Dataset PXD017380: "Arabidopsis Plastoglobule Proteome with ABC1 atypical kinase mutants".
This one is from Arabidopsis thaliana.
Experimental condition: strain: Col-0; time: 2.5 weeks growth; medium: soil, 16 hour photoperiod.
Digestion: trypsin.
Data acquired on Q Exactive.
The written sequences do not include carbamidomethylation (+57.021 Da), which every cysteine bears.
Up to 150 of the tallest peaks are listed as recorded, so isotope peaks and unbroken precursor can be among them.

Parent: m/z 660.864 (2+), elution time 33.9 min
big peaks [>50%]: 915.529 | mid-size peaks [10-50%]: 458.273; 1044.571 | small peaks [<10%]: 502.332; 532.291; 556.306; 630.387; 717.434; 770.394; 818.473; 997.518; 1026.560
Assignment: YLEPTSQLLTR
Estimated confidence: 99%
Mods: none; Precursor neutral mass: 1319.713 Da
Labelled peaks: 502.33 y4; 630.39 y5 +Q; 717.43 y6 +S; 818.47 y7 +T; 915.53 y8 +P; 458.27 y8^2+; 1044.57 y9 +E; 1026.56 y9-18